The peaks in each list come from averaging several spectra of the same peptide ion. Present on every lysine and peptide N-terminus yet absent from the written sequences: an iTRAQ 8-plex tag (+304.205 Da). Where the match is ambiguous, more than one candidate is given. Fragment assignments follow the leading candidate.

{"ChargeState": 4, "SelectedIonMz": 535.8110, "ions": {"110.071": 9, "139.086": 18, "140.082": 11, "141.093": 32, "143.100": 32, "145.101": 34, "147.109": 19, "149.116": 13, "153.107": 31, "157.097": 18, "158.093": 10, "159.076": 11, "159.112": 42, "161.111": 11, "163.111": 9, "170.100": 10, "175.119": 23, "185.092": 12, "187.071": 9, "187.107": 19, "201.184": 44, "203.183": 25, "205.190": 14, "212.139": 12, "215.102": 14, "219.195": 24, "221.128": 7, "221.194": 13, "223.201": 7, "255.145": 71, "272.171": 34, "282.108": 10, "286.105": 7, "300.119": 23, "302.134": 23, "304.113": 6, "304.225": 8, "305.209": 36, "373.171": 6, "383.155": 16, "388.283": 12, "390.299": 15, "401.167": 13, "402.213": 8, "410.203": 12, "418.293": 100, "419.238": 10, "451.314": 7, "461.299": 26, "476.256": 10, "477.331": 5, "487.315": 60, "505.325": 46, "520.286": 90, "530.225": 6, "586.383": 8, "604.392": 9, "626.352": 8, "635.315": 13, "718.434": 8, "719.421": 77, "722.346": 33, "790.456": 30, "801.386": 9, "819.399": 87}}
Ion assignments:
157.097 → internal PS-CO
158.093 → y1-NH3
159.076 → internal DA-CO
159.112 → internal SV-CO
175.119 → y1
185.092 → internal PS
187.071 → internal DA
187.107 → internal SV
215.102 → internal VD
255.145 → y2-NH3
272.171 → y2
282.108 → internal PSD-H2O
286.105 → internal SDT-H2O
300.119 → internal PSD
302.134 → internal SVD
304.113 → internal SDT
305.209 → whole tag
373.171 → internal SVDA
390.299 → a1
401.167 → internal PSDT
402.213 → y3-NH3
410.203 → y7++
418.293 → b1
419.238 → y3
477.331 → a2
487.315 → b2-H2O
505.325 → b2
520.286 → y4
586.383 → b3-H2O
604.392 → b3
626.352 → y8++
635.315 → y5
718.434 → internal DAVK
719.421 → b4
722.346 → y6
790.456 → b5
801.386 → y7-H2O
819.399 → y7
Proposed sequence: ISVDAVKPSDTFPR (high, 99%)
Calculated monoisotopic mass: 2139.2149 Da
Explained intensity: 69%
Cleavages seen: 13 of 13
From protein: Glycine dehydrogenase (decarboxylating) 1, mitochondrial (GLDP1, Q94B78)
Protein positions: 68-81
Organism: Arabidopsis thaliana

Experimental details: The sample under study is from Arabidopsis thaliana. Fragmentation method: HCD.